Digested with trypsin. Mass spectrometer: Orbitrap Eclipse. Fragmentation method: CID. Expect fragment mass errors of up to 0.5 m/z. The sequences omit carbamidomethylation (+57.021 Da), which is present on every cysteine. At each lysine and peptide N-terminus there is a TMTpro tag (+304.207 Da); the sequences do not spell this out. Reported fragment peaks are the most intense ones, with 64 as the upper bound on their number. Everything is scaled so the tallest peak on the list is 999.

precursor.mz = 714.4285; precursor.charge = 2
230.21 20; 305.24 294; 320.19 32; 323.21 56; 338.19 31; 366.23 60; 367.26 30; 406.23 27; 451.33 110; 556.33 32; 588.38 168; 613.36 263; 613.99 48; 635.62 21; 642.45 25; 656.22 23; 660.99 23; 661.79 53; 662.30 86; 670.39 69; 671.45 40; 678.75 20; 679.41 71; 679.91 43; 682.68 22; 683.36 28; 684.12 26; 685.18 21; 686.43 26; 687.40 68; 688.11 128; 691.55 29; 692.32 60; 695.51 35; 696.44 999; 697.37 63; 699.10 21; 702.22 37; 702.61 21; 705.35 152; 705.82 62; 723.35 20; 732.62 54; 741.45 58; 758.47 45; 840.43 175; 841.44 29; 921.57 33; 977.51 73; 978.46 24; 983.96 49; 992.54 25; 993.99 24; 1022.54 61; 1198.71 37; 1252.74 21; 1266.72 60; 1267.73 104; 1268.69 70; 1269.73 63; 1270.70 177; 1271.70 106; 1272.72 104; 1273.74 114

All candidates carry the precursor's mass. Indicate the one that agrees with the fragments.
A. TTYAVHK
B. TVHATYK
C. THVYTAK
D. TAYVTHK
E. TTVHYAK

A, namely TTYAVHK. Matched fragment ions of the b and y series: 11 for A, 6 for B, 5 for C, 6 for D and 6 for E.

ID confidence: very strong
Fragment ions: b1 at 406.23; y1 at 451.33; y2 at 588.38; a3 at 642.45; y3 at 687.40; parent-H2O(2+) at 705.35; b4-H2O at 723.35; y4 at 758.47; b5 at 840.43; b5 13C at 841.44; y5 at 921.57; b6 at 977.51; b6 13C at 978.46; y6 at 1022.54